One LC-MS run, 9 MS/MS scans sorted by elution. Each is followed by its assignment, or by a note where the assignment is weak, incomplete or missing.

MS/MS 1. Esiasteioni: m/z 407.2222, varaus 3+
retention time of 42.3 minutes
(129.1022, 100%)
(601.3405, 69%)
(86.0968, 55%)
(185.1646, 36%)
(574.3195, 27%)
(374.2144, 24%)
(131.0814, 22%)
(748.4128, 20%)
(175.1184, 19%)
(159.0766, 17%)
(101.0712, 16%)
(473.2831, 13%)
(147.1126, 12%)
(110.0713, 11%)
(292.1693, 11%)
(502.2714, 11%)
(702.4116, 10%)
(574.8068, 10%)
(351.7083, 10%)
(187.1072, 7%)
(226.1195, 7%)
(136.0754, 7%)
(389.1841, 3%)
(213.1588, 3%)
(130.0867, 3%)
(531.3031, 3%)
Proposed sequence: ASANKFVQAQR [99%]
Mods: none; Bond coverage: 7 of 10; Measured neutral mass: 1218.645 Da; Residues whose order the peaks leave open: A3-K5, A9-Q10
Ion assignments: 101.0712 [imm. Q] | 131.0814 [a2] | 159.0766 [b2] | 175.1184 [y1] | 374.2144 [y3] | 502.2714 [y4] | 531.3031 [y9++] | 574.8068 [y10++] | 601.3405 [y5] | 748.4128 [y6]

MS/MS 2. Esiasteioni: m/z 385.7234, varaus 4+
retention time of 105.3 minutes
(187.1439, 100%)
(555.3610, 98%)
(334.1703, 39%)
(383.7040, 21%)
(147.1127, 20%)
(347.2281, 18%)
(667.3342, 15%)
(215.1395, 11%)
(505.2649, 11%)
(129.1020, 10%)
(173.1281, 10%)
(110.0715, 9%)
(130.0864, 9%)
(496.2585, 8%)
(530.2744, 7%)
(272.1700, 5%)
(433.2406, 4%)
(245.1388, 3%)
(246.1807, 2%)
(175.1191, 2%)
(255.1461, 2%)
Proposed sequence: REIMHVVSGALTVK [99%]
Mods: none; Bond coverage: 8 of 13; Measured neutral mass: 1538.864 Da; Residues whose order the peaks leave open: R1-M4, S8-G9, A10-L11
Ion assignments: 110.0715 [imm. H] | 129.1020 [y1-H2O] | 130.0864 [y1-NH3] | 147.1127 [y1] | 187.1439 [internal LT-CO] | 215.1395 [internal LT] | 246.1807 [y2] | 334.1703 [b5++] | 347.2281 [y3] | 383.7040 [b6++] | 433.2406 [b7++] | 496.2585 [b9-H2O++] | 505.2649 [b9++] | 530.2744 [b4] | 667.3342 [b5]

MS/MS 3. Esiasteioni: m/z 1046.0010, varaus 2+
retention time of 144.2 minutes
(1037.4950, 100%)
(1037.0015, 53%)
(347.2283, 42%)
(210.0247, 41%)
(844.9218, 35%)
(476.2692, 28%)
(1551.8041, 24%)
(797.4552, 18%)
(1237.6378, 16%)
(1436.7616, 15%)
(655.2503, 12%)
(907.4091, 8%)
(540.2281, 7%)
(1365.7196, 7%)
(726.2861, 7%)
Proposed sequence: C(cam)LEHDAKEELNLYESIK [85%] or C(cam)LEHDAKEEINLYESIK [5%]
Mass alone cannot separate the I and L versions.
Mods: carbamidomethylation on C1; Bond coverage: 7 of 16; Measured neutral mass: 2089.987 Da; Residues whose order the peaks leave open: C1-E3, E8-Y13, S15-K17
Ion assignments for the leading candidate: 347.2283 [y3] | 476.2692 [y4] | 540.2281 [b4] | 655.2503 [b5] | 726.2861 [b6] | 844.9218 [y14++] | 907.4091 [b15-H2O++] | 1037.0015 [precursor-H2O++] | 1037.4950 [precursor-NH3++] | 1237.6378 [y10] | 1365.7196 [y11] | 1436.7616 [y12] | 1551.8041 [y13]

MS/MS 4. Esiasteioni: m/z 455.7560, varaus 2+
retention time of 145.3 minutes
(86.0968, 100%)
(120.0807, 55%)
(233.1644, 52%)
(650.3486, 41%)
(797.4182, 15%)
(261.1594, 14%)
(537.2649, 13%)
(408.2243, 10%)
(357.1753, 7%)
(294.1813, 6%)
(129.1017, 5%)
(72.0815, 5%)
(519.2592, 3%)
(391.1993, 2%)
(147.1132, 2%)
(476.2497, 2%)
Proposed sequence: LFIENFK [99%]
Mods: none; Bond coverage: 6 of 6; Measured neutral mass: 909.497 Da; Residues whose order the peaks leave open: none
Ion assignments: 86.0968 [imm. L/I] | 120.0807 [imm. F] | 129.1017 [y1-H2O] | 147.1132 [y1] | 233.1644 [a2] | 261.1594 [b2] | 294.1813 [y2] | 357.1753 [internal IEN] | 391.1993 [y3-NH3] | 408.2243 [y3] | 519.2592 [y4-H2O] | 537.2649 [y4] | 650.3486 [y5] | 797.4182 [y6]

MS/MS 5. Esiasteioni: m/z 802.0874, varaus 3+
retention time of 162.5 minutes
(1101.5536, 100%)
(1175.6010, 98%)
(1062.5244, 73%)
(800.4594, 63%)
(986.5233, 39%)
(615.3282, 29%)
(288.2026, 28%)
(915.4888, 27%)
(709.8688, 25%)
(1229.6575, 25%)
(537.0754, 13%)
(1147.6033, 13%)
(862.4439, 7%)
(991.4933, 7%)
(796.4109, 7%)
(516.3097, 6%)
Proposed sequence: GSYVIRADEAIKDADGNIVELR [90%]
Mods: none; Bond coverage: 10 of 21; Measured neutral mass: 2403.240 Da; Residues whose order the peaks leave open: G1-D8, G16-I18, V19-E20, L21-R22
Ion assignments: 288.2026 [y2] | 516.3097 [y4] | 615.3282 [y11++] | 709.8688 [b13++] | 796.4109 [precursor-NH3+++] | 800.4594 [y7] | 862.4439 [b8] | 915.4888 [y8] | 986.5233 [y9] | 991.4933 [b9] | 1062.5244 [b10] | 1101.5536 [y10] | 1147.6033 [a11] | 1175.6010 [b11] | 1229.6575 [y11]

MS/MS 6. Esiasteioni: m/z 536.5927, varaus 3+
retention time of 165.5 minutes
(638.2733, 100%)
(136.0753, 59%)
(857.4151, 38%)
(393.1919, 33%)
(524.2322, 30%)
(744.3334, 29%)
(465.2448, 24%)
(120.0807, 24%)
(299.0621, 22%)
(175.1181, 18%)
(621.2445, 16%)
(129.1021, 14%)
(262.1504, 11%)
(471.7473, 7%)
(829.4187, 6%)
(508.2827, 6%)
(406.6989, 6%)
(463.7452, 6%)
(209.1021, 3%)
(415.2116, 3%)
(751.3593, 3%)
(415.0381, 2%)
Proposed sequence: YNTHLDLINMMSR [65%] or YNTHIDLINMMSR [30%]
Mass alone cannot separate the I and L versions.
Measured neutral mass: 1606.756 Da
Ion assignments for the leading candidate: 136.0753 [imm. Y] | 175.1181 [y1] | 262.1504 [y2] | 393.1919 [y3] | 524.2322 [y4] | 621.2445 [y5-NH3] | 638.2733 [y5] | 744.3334 [b6] | 751.3593 [y6] | 829.4187 [a7] | 857.4151 [b7]

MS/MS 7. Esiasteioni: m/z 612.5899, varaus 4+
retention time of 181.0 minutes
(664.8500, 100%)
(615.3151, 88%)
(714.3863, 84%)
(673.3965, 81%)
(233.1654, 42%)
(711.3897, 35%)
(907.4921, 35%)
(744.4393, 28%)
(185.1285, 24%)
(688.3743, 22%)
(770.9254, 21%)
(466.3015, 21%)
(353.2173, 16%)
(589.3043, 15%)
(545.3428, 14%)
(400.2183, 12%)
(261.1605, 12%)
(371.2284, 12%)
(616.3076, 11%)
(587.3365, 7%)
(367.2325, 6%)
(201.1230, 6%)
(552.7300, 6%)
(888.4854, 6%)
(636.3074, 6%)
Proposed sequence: GLPRHPIVEDDVVIYAGATVLGR [90%]
Mods: none; Bond coverage: 7 of 22; Measured neutral mass: 2446.330 Da; Residues whose order the peaks leave open: G1-D11, G17-A18, T19-R23
Ion assignments: 201.1230 [internal TV] | 371.2284 [internal TVLG] | 545.3428 [y5] | 615.3151 [b11++] | 664.8500 [b12++] | 673.3965 [y7] | 714.3863 [b13++] | 744.4393 [y8] | 770.9254 [b14++] | 907.4921 [y9]

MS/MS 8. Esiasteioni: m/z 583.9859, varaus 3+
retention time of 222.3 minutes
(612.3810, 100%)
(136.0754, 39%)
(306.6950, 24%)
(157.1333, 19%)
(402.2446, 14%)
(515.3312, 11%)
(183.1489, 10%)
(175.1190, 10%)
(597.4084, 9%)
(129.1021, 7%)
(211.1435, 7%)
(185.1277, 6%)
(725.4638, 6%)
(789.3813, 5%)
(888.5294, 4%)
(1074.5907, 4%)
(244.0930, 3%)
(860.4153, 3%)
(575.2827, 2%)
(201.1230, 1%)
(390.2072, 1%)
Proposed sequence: AIGDAYISAYLPIVQR [90%]
Mods: none; Bond coverage: 7 of 15; Measured neutral mass: 1748.936 Da; Residues whose order the peaks leave open: A1-I2, G3-A9, V14-Q15
Ion assignments: 136.0754 [imm. Y] | 157.1333 [a2] | 175.1190 [y1] | 183.1489 [internal LP-CO] | 185.1277 [b2] | 201.1230 [internal IS] | 211.1435 [internal LP] | 244.0930 [internal GDA] | 306.6950 [y5++] | 402.2446 [y3] | 515.3312 [y4] | 612.3810 [y5] | 725.4638 [y6] | 888.5294 [y7]

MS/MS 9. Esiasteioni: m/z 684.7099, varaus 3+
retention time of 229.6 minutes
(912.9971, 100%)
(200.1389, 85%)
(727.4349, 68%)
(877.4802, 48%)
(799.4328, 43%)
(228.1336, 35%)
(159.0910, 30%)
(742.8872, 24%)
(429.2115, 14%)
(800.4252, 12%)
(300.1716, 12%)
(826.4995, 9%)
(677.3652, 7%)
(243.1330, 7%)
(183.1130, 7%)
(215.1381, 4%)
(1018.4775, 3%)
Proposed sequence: NIAGVLMAIGAGERPVAWAR [90%]
Mods: none; Bond coverage: 5 of 19; Measured neutral mass: 2051.108 Da; Residues whose order the peaks leave open: N1-I2, G4-V5, M7-R14, P15-R20
Ion assignments: 159.0910 [imm. W] | 200.1389 [a2] | 228.1336 [b2] | 677.3652 [b14++] | 742.8872 [y14++] | 799.4328 [y15++] | 877.4802 [y17++] | 912.9971 [y18++]

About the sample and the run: Source organism: Pseudomonas putida KT2440. The sample: strain: PaW85 (KT2440 isogenic); material: whole cells; genotype: wild type; medium: M9 glucose + casamino acids; time: mid-log phase. The peptides come from proteins digested with trypsin. Tandem mass spectra were obtained on LTQ Orbitrap XL.